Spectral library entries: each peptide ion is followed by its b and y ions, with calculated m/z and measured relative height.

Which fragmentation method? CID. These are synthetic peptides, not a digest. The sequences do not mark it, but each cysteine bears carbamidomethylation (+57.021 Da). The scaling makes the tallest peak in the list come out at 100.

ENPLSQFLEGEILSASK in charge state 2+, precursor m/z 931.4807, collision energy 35
<pre>
    305.182;3 y3+
    341.146;1 b3+
    392.214;12 y4+
    454.230;3 b4+
    505.298;10 y5+
    541.262;2 b5+
    597.324;1 y11++
    618.382;9 y6+
    661.354;1 y12++
    669.320;4 b6+
    704.870;1 y13++
    747.425;5 y7+
    761.412;1 y14++
    804.446;36 y8+
    809.938;100 y15++
    816.389;8 b7+
    866.959;1 y16++
    933.489;1 y9+
    1046.573;24 y10+
    1058.515;12 b9+
    1115.537;3 b10+
    1193.641;33 y11+
    1244.579;6 b11+
    1321.700;14 y12+
    1357.663;8 b12+
    1408.732;21 y13+
    1470.747;12 b13+
    1521.816;1 y14+
    1557.780;3 b14+
    1618.869;3 y15+
    1628.817;2 b15+
    1715.849;2 b16+
</pre>

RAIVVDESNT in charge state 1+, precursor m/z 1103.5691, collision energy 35
<pre>
    321.140;1 y3+
    341.230;1 b3+
    440.298;2 b4+
    450.183;1 y4+
    539.366;5 b5+
    565.210;2 y5+
    654.393;100 b6+
    664.278;1 y6+
    763.347;1 y7+
    783.436;17 b7+
    870.468;3 b8+
    876.431;1 y8+
    947.468;1 y9+
    984.511;40 b9+
</pre>

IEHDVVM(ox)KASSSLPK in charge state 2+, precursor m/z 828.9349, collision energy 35
<pre>
    243.134;1 b2+
    244.166;13 y2+
    345.195;7 y7++
    357.250;5 y3+
    380.193;11 b3+
    409.243;1 y8++
    444.282;5 y4+
    495.220;18 b4+
    520.266;3 b9++
    531.314;7 y5+
    532.294;3 y10++
    563.782;2 b10++
    594.288;29 b5+
    607.298;6 b11++
    618.346;15 y6+
    639.342;17 y12++
    650.814;9 b12++
    689.383;22 y7+
    693.357;22 b6+
    707.872;100 y13++
    755.882;8 b14++
    772.393;19 y14++
    817.478;12 y8+
    840.392;15 b7+
    964.513;18 y9+
    968.487;7 b8+
    1039.524;7 b9+
    1063.582;26 y10+
    1126.556;6 b10+
    1162.650;16 y11+
    1213.588;13 b11+
    1277.677;15 y12+
    1300.620;6 b12+
    1413.704;52 b13+
    1414.736;21 y13+
    1510.757;2 b14+
</pre>

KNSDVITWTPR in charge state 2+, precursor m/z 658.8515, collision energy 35
<pre>
    243.145;6 b2+
    272.172;12 y2+
    329.182;38 b6++
    330.177;35 b3+
    373.219;21 y3+
    387.219;1 y6++
    436.753;1 y7++
    445.204;20 b4+
    472.745;1 b8++
    494.267;2 y8++
    523.269;5 b9++
    537.783;1 y9++
    544.273;16 b5+
    559.299;24 y4+
    758.404;9 b7+
    773.430;74 y6+
    872.499;53 y7+
    944.484;15 b8+
    987.526;19 y8+
    1045.531;12 b9+
    1074.558;54 y9+
    1142.584;1 b10+
    1188.601;100 y10+
</pre>

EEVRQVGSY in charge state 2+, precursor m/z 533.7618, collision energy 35
<pre>
    182.081;84 y1+
    259.092;7 b2+
    269.113;45 y2+
    321.664;1 b5++
    326.135;100 y3+
    355.185;1 y6++
    358.161;6 b3+
    371.198;1 b6++
    399.709;1 b7++
    404.719;4 y7++
    425.203;37 y4+
    443.225;34 b8++
    469.241;1 y8++
    514.262;5 b4+
    553.262;8 y5+
    642.321;11 b5+
    709.363;38 y6+
    741.389;79 b6+
    798.410;23 b7+
    808.431;23 y7+
    885.442;33 b8+
</pre>

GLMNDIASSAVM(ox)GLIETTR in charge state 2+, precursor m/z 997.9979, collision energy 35
<pre>
    302.153;1 b3+
    377.214;19 y3+
    416.196;1 b4+
    506.257;69 y4+
    518.279;1 y9++
    531.223;8 b5+
    597.313;2 y11++
    619.341;68 y5+
    644.307;17 b6+
    676.348;3 y13++
    715.344;15 b7+
    732.425;12 y6+
    789.446;69 y7+
    790.403;20 y15++
    802.376;15 b8+
    847.425;6 y16++
    889.408;12 b9+
    936.482;82 y8+
    960.445;18 b10+
    969.487;11 y18++
    1035.550;61 y9+
    1059.514;19 b11+
    1106.587;54 y10+
    1193.620;65 y11+
    1206.549;23 b12+
    1263.571;6 b13+
    1280.651;100 y12+
    1351.689;96 y13+
    1376.655;42 b14+
    1464.773;16 y14+
    1489.739;38 b15+
    1579.800;6 y15+
    1618.781;19 b16+
    1693.843;2 y16+
    1719.829;5 b17+
    1820.877;4 b18+
</pre>

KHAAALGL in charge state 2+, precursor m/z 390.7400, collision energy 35
<pre>
    132.102;14 y1+
    189.123;56 y2+
    204.621;1 b4++
    240.140;1 b5++
    266.161;11 b2+
    296.682;14 b6++
    302.207;21 y3+
    325.193;25 b7++
    326.692;1 y7++
    337.198;21 b3+
    373.245;30 y4+
    408.235;12 b4+
    444.282;15 y5+
    479.272;26 b5+
    515.319;10 y6+
    592.357;100 b6+
    649.378;39 b7+
    652.378;3 y7+
</pre>

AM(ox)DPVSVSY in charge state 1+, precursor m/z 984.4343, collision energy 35
<pre>
    334.107;2 b3+
    431.159;1 b4+
    455.214;1 y4+
    530.228;6 b5+
    554.282;1 y5+
    617.260;6 b6+
    651.335;9 y6+
    716.328;100 b7+
    766.362;6 y7+
    803.360;17 b8+
    913.397;1 y8+
</pre>

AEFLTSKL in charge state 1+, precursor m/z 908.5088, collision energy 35
<pre>
    260.197;3 y2+
    347.229;22 y3+
    348.155;37 b3+
    448.277;44 y4+
    461.239;24 b4+
    561.361;25 y5+
    562.287;53 b5+
    649.319;63 b6+
    708.429;100 y6+
    777.414;61 b7+
    837.472;3 y7+
</pre>

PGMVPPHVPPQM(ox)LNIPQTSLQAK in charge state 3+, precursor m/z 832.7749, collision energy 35
<pre>
    286.122;5 b3+
    324.190;1 y6++
    346.208;1 y3+
    385.190;10 b4+
    388.219;1 y7++
    408.215;1 b8++
    436.745;7 y8++
    456.742;1 b9++
    459.293;1 y4+
    482.243;1 b5+
    493.287;1 y9++
    505.268;1 b10++
    546.325;2 y5+
    550.309;1 y10++
    569.297;2 b11++
    579.296;1 b6+
    606.851;1 y11++
    642.815;6 b12++
    647.372;4 y6+
    680.369;1 y12++
    699.357;8 b13++
    716.355;5 b7+
    744.398;4 y13++
    756.379;22 b14++
    775.431;3 y7+
    792.924;4 y14++
    812.921;70 b15++
    815.423;39 b8+
    841.451;30 y15++
    861.447;1 b16++
    872.484;88 y8+
    890.985;8 y16++
    912.476;2 b9+
    925.476;2 b17++
    959.514;7 y17++
    976.000;1 b18++
    985.568;8 y9+
    1008.041;3 y18++
    1009.529;2 b10+
    1019.516;2 b19++
    1056.567;100 y19++
    1099.611;10 y10+
    1106.101;9 y20++
    1137.587;3 b11+
    1140.087;2 b21++
    1171.622;3 y21++
    1200.132;5 y22++
    1212.695;4 y11+
    1284.623;1 b12+
    1359.730;2 y12+
    1397.707;1 b13+
    1487.789;1 y13+
    1511.750;1 b14+
    1584.841;1 y14+
    1624.834;3 b15+
    1681.894;1 y15+
    1780.963;1 y16+
</pre>

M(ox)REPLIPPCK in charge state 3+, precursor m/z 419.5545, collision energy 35
<pre>
    147.113;5 y1+
    152.576;1 b2++
    154.075;1 y2++
    217.097;1 b3++
    251.128;39 y4++
    265.623;2 b4++
    304.144;4 b2+
    307.143;3 y2+
    307.670;18 y5++
    322.165;10 b5++
    364.212;2 y6++
    378.707;100 b6++
    404.196;21 y3+
    427.234;2 b7++
    433.186;2 b3+
    477.260;1 y8++
    501.249;81 y4+
    530.239;2 b4+
    555.310;6 y9++
    555.775;6 b9++
    614.333;6 y5+
    643.323;33 b5+
    727.417;1 y6+
    756.407;15 b6+
    853.460;1 b7+
</pre>

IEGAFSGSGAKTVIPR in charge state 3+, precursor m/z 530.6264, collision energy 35
<pre>
    175.119;1 y1+
    243.134;6 b2+
    272.172;1 y2+
    293.190;1 y5++
    300.155;1 b3+
    357.237;1 y6++
    371.193;1 b4+
    385.256;1 y3+
    392.756;1 y7++
    421.266;1 y8++
    464.782;1 y9++
    484.324;1 y4+
    493.293;1 y10++
    503.254;1 b11++
    518.261;1 b5+
    536.809;1 y11++
    553.777;1 b12++
    585.372;1 y5+
    603.312;1 b13++
    605.293;1 b6+
    610.343;8 y12++
    645.862;2 y13++
    662.314;1 b7+
    674.373;100 y14++
    708.380;1 b15++
    713.467;1 y6+
    738.894;14 y15++
    749.346;1 b8+
    784.504;1 y7+
    841.525;1 y8+
    877.405;1 b10+
    928.557;1 y9+
    985.579;1 y10+
    1005.500;1 b11+
    1072.611;1 y11+
    1106.548;1 b12+
    1205.616;1 b13+
</pre>

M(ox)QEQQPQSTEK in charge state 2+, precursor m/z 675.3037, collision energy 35
<pre>
    276.101;17 b2+
    276.155;17 y2+
    345.177;3 y6++
    377.203;12 y3+
    405.144;12 b3+
    464.235;18 y4+
    533.202;13 b4+
    537.757;2 y9++
    592.294;7 y5+
    661.261;53 b5+
    689.346;100 y6+
    758.314;1 b6+
    817.405;22 y7+
    886.372;9 b7+
    945.464;21 y8+
    973.404;5 b8+
    1074.452;32 b9+
    1074.506;32 y9+
    1202.565;2 y10+
    1203.495;11 b10+
</pre>

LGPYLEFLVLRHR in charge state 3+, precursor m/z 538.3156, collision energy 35
<pre>
    171.113;4 b2+
    175.119;2 y1+
    234.643;1 y3++
    268.166;1 b3+
    291.185;1 y4++
    312.178;1 y2+
    397.261;2 y6++
    431.229;3 b4+
    468.279;1 y3+
    470.796;13 y7++
    544.313;1 b5+
    581.363;1 y4+
    591.859;43 y9++
    651.384;1 b11++
    673.356;28 b6+
    673.391;28 y10++
    680.431;3 y5+
    719.914;2 b12++
    721.917;100 y11++
    750.428;94 y12++
    793.516;1 y6+
    820.424;1 b7+
    933.508;1 b8+
    1032.576;1 b9+
    1069.626;1 y8+
    1301.762;1 b11+
</pre>